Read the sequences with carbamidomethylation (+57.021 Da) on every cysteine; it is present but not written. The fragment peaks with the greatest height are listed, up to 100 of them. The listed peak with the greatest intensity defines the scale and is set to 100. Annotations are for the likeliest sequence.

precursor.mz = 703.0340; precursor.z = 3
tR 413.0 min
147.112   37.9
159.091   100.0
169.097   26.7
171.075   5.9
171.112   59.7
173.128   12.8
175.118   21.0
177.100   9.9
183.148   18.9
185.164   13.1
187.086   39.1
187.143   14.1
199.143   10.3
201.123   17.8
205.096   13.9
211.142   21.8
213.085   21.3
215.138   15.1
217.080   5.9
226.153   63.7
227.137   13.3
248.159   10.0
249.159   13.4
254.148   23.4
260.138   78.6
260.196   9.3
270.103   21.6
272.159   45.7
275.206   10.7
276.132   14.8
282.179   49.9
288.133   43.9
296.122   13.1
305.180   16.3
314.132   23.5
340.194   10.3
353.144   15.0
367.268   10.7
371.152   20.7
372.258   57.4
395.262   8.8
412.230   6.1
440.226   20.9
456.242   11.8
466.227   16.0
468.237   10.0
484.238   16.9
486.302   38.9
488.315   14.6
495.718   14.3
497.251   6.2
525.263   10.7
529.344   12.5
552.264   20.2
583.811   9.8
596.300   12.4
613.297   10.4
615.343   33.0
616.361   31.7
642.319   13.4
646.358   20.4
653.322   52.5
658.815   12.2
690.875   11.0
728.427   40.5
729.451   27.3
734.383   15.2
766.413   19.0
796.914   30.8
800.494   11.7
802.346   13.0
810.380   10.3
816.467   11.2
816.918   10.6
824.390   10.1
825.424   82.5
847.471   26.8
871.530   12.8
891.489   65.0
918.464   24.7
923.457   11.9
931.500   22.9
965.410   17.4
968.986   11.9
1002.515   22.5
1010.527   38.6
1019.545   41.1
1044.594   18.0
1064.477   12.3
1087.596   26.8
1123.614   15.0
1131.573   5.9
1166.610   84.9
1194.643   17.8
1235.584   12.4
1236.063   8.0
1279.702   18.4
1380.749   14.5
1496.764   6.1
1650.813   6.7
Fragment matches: 147.11: y1 +K, 275.21: y2 +K, 372.26: y3 +P, 486.30: y4 +N, 615.34: y5 +E, 728.43: y6 +L, 891.49: y7 +Y, 1019.55: y8 +Q, 1166.61: y9 +F, 583.81: y9++, 1279.70: y10 +L, 1380.75: y11 +T, 690.88: y11++, 796.91: y13++ +PD, 825.42: y14++ +G, 918.46: y15++ +W, 968.99: y16++ +T, 171.11: b2 +GI, 272.16: b3 +T, 1002.52: y8-NH3, 816.92: y14-NH3++, 254.15: b3-H2O, 440.23: b4-H2O, 497.25: b5-H2O, 810.38: b8-H2O, 923.46: b9-H2O, 187.14: int. IT-CO, 213.09: int. PD, 215.14: int. IT, 217.08: int. DT, 226.15: int. PK, 260.14: int. TW-CO, 276.13: int. FQ, 288.13: int. TW, 296.12: int. PDT-H2O, 314.13: int. PDT, 340.19: int. NPK, 371.15: int. GPDT, 159.09: imm(W)
Candidate: GITWGPDTLFQYLENPKK - 99%
Molecular formula: C99H147N23O28
Monoisotopic mass: 2106.0786 Da
Share of listed intensity explained: 55%
Backbone bonds with an ion: 15 of 17
Neutral mass: 2106.080 Da
Residues the ladder does not order: G1-I2, P6-D7
Likely co-fragmented peptide: STSIKLDKNDADFVDVIHSDADTFLLGAGYGTK/5 at m/z 703.55, with 248.16: y2, 305.18: y3, 525.26: y5, 596.30: y6, 653.32: y7

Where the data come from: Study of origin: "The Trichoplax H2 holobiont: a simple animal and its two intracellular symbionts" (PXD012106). The sample was obtained from Trichoplax sp. H2. Cleaved with trypsin. These are HCD spectra acquired on Q Exactive.